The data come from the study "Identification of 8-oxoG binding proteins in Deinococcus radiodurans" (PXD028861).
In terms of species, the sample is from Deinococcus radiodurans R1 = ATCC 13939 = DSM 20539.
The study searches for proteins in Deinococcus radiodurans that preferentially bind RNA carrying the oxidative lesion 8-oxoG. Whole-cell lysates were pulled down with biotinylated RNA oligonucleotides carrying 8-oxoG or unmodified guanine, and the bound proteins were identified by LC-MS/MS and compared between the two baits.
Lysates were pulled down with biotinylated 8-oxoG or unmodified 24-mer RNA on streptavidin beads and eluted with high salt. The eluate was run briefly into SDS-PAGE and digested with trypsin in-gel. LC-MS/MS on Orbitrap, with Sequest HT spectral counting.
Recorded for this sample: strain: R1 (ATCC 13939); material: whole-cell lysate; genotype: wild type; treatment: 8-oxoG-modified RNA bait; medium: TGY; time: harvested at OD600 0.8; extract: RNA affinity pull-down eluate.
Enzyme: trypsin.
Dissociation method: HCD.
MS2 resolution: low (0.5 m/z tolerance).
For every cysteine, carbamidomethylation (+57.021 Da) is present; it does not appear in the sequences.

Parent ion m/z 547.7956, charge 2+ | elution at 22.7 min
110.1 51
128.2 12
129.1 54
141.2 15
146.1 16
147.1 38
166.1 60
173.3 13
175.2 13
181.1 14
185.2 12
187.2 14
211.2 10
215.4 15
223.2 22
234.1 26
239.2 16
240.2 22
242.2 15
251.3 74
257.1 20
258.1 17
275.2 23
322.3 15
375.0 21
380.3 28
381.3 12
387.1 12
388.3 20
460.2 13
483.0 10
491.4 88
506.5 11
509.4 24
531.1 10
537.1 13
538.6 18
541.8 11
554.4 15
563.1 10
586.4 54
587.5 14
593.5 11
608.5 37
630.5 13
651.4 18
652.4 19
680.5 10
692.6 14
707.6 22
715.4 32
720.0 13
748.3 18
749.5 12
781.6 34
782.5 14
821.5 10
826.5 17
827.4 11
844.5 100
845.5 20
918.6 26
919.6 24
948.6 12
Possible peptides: {"IHEEPTLQK": "99%"}
Monoisotopic mass: 1093.5768 Da; Precursor mass error: -0.1 ppm; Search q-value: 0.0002; Protein: Ribonuclease R (rnr, Q9RXG0); Taxon: Deinococcus radiodurans; Stretches of unproven order: P5-T6
Matched peaks:
110.1 51 H immonium
128.2 12 ?
129.1 54 y1-18
141.2 15 ?
146.1 16 ?
147.1 38 y1
166.1 60 ?
173.3 13 ?
175.2 13 ?
181.1 14 ?
185.2 12 ?
187.2 14 ?
211.2 10 ?
215.4 15 ?
223.2 22 a2
234.1 26 ?
239.2 16 ?
240.2 22 ?
242.2 15 ?
251.3 74 b2
257.1 20 ?
258.1 17 ?
275.2 23 y2
322.3 15 ?
375.0 21 ?
380.3 28 b3
381.3 12 ?
387.1 12 ?
388.3 20 y3
460.2 13 ?
483.0 10 ?
491.4 88 y8^2+
506.5 11 ?
509.4 24 b4
531.1 10 ?
537.1 13 ?
538.6 18 ?
541.8 11 ?
554.4 15 ?
563.1 10 ?
586.4 54 y5
587.5 14 y5 isotope
593.5 11 ?
608.5 37 ?
630.5 13 ?
651.4 18 ?
652.4 19 ?
680.5 10 ?
692.6 14 ?
707.6 22 ?
715.4 32 y6
720.0 13 ?
748.3 18 ?
749.5 12 ?
781.6 34 ?
782.5 14 ?
821.5 10 ?
826.5 17 y7-18
827.4 11 y7-18 isotope
844.5 100 y7
845.5 20 y7 isotope
918.6 26 ?
919.6 24 ?
948.6 12 b8